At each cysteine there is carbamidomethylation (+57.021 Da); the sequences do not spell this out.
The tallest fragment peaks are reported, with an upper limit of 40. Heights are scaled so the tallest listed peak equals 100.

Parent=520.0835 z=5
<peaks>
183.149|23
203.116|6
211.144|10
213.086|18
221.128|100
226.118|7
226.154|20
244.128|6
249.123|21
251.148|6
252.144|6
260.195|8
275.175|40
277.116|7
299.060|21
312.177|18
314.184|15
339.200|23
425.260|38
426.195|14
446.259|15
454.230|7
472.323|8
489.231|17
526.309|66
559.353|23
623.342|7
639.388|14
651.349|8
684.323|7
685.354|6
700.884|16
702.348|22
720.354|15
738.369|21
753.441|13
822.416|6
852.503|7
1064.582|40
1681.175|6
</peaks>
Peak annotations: PL-CO internal 183.149 | PL internal 211.144 | PD internal 213.086 | a2 221.128 | QP internal 226.118 | PK internal 226.154 | DK internal 244.128 | b2 249.123 | IH internal 251.148 | FE internal 277.116 | y2 312.177 | PLQ internal 339.200 | y3 425.260 | PDVN internal 426.195 | y4 526.309 | y5 639.388 | PKPDVN internal 651.349 | y12-NH3++ 700.884 | b6-H2O 702.348 | b6 720.354 | y6 753.441 | y7 852.503 | y9 1064.582
Best hit: TFEDKVTFPLQPKPDVNLTIHR as its M+1 isotope
Match confidence: probable
PTMs: none
Molecular formula: C119H187N31O34
Monoisotopic mass: 2594.3857 Da
Cleavages seen: 9 of 21
Source protein: von Willebrand factor A domain-containing protein 5A (VWA5A, O00534)
Protein's organism: Homo sapiens
Order taken from the database: T1-F2, E3-V6, T7-K13, P14-D15, H21-R22

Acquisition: Sample origin: Homo sapiens. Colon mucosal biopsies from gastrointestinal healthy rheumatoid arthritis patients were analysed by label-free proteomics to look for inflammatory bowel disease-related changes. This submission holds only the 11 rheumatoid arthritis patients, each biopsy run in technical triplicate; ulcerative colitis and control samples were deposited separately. Recorded for this sample: material: colon mucosa biopsy; clinical group: rheumatoid arthritis, gastrointestinal healthy; method: label-free LC-MS/MS, Q Exactive Plus, positive DDA. The proteins were cleaved with trypsin. Dissociation method: HCD.